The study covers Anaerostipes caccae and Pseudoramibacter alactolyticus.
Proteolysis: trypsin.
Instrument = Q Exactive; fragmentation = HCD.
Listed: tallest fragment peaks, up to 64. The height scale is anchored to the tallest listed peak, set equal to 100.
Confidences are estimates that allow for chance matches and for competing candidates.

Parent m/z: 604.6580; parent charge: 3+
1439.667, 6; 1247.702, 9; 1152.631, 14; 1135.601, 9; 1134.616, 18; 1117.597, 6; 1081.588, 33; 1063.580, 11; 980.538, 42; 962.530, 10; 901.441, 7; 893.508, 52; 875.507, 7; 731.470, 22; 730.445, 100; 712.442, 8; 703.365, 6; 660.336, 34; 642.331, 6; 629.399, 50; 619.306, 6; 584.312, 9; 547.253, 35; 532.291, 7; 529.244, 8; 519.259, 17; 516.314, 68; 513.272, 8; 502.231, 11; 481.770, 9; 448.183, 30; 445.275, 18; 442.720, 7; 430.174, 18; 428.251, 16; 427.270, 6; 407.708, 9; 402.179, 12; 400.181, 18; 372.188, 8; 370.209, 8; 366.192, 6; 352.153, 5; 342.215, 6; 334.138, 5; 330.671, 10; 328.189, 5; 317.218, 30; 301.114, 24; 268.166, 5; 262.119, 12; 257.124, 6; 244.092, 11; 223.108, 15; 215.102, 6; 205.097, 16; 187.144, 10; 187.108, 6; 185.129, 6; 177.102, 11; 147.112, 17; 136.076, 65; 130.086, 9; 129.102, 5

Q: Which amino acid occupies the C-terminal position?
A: Lysine (K).

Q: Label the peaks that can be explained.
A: {"y7": 730.45, "y5": 516.31, "imm(Y)": 136.08, "y8": 893.51, "y6": 629.40, "y9": 980.54, "b6": 547.25, "b7": 660.34, "y10": 1081.59, "b5": 448.18, "y3": 317.22, "int GGAD": 301.11, "y11-H2O": 1134.62, "y4": 445.28, "b5-H2O": 430.17, "y1": 147.11, "a6": 519.26, "b2": 205.10, "y4-NH3": 428.25, "y11": 1152.63, "b3": 262.12, "y10-H2O": 1063.58, "a2": 177.10, "int GAD": 244.09, "y9-H2O": 962.53, "y11-NH3": 1135.60, "y12-H2O": 1247.70, "y1-NH3": 130.09, "y9-H2O^2": 481.77, "int LAQG": 370.21, "b6-H2O": 529.24, "y7-H2O": 712.44, "y8-H2O": 875.51, "y10-H2O^2": 532.29, "b10-H2O": 901.44, "int AQG": 257.12, "b7-H2O": 642.33, "int LA": 185.13, "int DV-CO": 187.11, "int DV": 215.10, "int TSY-H2O": 334.14, "int TSY": 352.15, "y1-H2O": 129.10, "int DVL": 328.19}

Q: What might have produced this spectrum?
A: FGGADVLATSYTLAQGIK, almost certain

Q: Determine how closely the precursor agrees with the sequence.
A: Referenced to the computed m/z of 604.6561, the error is +3.1 ppm.

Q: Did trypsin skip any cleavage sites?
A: No missed cleavages.

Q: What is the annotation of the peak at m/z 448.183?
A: m/z 448.183 is labelled b5, which refers to the first 5 residues (FGGAD), charge 1+.

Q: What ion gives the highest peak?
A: m/z 730.445 corresponds to y7, i.e. the last 7 residues (TLAQGIK), charge 1+.